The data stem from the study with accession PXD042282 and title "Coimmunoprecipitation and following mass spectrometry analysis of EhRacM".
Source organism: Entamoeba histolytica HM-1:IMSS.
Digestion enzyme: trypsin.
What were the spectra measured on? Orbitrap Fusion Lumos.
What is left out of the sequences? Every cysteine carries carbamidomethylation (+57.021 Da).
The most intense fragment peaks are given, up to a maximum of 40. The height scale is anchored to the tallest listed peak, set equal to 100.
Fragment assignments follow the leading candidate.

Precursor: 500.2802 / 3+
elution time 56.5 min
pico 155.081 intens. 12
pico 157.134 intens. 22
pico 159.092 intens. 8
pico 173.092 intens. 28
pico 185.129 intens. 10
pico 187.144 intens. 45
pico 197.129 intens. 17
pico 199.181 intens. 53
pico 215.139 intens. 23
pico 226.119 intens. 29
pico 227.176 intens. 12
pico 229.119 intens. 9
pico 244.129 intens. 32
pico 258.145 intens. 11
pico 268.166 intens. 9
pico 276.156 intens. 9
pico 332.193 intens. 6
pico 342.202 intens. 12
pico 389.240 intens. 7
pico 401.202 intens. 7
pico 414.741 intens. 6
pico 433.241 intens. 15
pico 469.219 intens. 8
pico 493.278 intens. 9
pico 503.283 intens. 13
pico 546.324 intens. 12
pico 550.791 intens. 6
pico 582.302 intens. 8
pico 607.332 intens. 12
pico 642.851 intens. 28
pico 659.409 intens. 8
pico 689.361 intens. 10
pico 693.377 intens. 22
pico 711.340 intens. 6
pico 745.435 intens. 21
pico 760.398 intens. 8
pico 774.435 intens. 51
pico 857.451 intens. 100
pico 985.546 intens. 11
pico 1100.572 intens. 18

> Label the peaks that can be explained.
- 276.16: y2
- 389.24: y3
- 503.28: y4
- 689.36: y5
- 760.40: y6
- 857.45: y7
- 985.55: y8
- 493.28: y8++
- 1100.57: y9
- 550.79: y9++
- 607.33: y10++
- 642.85: y11++
- 693.38: y12++
- 215.14: b2
- 258.15: y2-H2O
- 197.13: b2-H2O
- 268.17: b3-H2O
- 187.14: a2
- 155.08: int. TA-H2O
- 157.13: int. AL-CO
- 173.09: int. TA
- 185.13: int. AL
- 229.12: int. LD
- 244.13: int. DK
- 401.20: int. TALD
- 469.22: int. PAWN
- 582.30: int. PAWNL
- 159.09: imm(W)

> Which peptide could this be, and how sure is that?
ITALDKPAWNLEK
Confidence in the match: 99%
Looks chimeric with: LIDIITQGK/2 at m/z 500.81, with b2 227.18, y3 332.19, b3 342.20, y4 433.24, y5 546.32, y6 659.41, y7 774.44